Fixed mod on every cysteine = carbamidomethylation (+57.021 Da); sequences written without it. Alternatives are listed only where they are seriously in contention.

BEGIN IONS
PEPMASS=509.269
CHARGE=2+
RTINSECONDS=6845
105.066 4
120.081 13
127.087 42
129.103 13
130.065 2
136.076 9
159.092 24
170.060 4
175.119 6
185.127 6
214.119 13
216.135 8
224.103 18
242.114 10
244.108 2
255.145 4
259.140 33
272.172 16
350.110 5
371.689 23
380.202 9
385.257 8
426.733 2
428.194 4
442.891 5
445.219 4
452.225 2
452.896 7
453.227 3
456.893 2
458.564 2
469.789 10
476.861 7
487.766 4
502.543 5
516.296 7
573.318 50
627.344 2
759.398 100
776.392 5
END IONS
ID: [+43.0058]-SKWGMIPR (confidence 0.99)
Calculated monoisotopic mass: 1016.5226 Da
Intensity explained: 61%
Taxon: Homo sapiens
Identified fragments: 175.12 (y1) | 272.17 (y2) | 385.26 (y3) | 516.30 (y4) | 573.32 (y5) | 759.40 (y6) | 380.20 (y6 2+) | 259.14 (b2) | 445.22 (b3) | 255.15 (y2-NH3) | 371.69 (y6-NH3 2+) | 242.11 (b2-NH3) | 428.19 (b3-NH3) | 244.11 (int WG) | 159.09 (imm(W))

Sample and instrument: Sample: Homo sapiens. Experimental condition: material: cells; strain: 143B.TK- and its rho0 derivative (mixed); method: SILAC labelling, Q Exactive; silac mix: rho0 cells versus parental 143B.TK- cells. Enzyme: trypsin. Peptide fragmentation: HCD.